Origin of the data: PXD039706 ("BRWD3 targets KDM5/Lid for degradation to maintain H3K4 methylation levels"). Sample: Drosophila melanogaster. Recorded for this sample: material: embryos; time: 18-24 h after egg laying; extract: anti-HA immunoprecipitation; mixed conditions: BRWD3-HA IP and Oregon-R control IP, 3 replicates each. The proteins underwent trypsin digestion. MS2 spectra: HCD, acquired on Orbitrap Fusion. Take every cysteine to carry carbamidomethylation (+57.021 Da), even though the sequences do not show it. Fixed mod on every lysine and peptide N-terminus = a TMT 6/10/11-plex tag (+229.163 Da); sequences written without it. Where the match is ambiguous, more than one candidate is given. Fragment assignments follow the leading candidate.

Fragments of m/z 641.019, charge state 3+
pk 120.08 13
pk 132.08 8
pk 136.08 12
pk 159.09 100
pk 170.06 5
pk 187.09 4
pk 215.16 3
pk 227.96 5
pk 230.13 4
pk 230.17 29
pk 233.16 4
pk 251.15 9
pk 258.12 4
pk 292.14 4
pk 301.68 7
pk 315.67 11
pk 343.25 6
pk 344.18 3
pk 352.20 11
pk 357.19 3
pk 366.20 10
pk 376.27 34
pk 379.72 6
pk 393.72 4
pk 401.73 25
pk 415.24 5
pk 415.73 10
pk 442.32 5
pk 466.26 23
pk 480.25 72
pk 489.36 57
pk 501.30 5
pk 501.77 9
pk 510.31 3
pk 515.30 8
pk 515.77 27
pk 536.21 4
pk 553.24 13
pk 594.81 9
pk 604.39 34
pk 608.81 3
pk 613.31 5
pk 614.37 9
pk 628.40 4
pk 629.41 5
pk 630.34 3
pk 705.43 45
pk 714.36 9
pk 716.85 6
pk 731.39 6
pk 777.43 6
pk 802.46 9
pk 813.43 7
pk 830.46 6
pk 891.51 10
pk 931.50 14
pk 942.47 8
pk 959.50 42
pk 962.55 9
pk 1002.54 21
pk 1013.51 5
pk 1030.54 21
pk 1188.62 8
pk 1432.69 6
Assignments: 376.27 y1+, 489.36 y2+, 604.39 y3+, 705.43 y4+, 891.51 y5+, 962.55 y6+, 501.30 b2+, 251.15 b2++, 630.34 b3+, 315.67 b3++, 731.39 b4+, 366.20 b4++, 830.46 b5+, 415.73 b5++, 959.50 b6+, 480.25 b6++, 1030.54 b7+, 515.77 b7++, 608.81 b8++, 1432.69 b10+, 716.85 b10++, 613.31 b3-NH3+, 714.36 b4-NH3+, 357.19 b4-H2O++, 813.43 b5-NH3+, 942.47 b6-NH3+, 1013.51 b7-NH3+, 802.46 a5+, 931.50 a6+, 1002.54 a7+, 230.13 internal AW-CO, 258.12 internal AW, 159.09 imm W, 230.17 whole tag
What it could be:
1. RDETVEAWTDLK, very high
Molecular formula: C79[13C]8H139N19[15N]2O27
Cleavages seen: 10 of 11
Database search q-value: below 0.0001
Source protein: Karst, isoform E (kst, A8JNJ6)
Species: Drosophila melanogaster
Stretches of unproven order: R1-D2